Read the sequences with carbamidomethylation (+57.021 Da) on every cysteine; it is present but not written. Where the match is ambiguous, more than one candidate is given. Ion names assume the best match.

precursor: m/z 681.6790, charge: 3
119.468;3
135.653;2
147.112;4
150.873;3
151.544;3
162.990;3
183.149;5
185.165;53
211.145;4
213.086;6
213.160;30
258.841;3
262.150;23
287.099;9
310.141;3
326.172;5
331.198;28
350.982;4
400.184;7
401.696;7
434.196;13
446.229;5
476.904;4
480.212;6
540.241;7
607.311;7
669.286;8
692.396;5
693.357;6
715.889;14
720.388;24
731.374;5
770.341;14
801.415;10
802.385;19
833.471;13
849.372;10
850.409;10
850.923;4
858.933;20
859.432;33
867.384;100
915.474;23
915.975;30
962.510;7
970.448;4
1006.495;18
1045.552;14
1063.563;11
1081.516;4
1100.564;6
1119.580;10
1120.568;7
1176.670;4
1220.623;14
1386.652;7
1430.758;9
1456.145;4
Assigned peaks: 262.150 y2; 434.196 y7++; 540.241 y4; 607.311 b5; 669.286 y5; 692.396 a6; 720.388 b6; 770.341 y6; 833.471 b7; 849.372 y7-H2O; 867.384 y7; 962.510 b8; 1045.552 b9-H2O; 1063.563 b9; 1081.516 y9; 1176.670 b10
Assignment: KDSYLILETLPTEYDSR, probability 99%
Chemical formula: C91H143N21O32
Precursor mass error: -2.8 ppm
Backbone bonds with an ion: 10 of 16
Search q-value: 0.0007
Measured neutral mass: 2042.015 Da
Order not fixed by the main ion series: K1-L5, Y14-D15, S16-R17

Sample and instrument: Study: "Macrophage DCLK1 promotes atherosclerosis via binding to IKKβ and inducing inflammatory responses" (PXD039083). The sample was sourced from Homo sapiens. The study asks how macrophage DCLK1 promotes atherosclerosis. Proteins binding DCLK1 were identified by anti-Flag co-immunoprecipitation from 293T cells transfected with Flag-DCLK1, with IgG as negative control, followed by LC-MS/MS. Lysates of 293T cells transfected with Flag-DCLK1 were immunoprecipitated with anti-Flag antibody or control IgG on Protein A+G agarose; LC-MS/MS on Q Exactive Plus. Experimental condition: strain: HEK293T; material: cell lysate immunoprecipitate; genotype: Flag-DCLK1 overexpression; extract: co-immunoprecipitation. The digestion used trypsin. Peptides were fragmented with HCD and the spectra were recorded on Q Exactive Plus.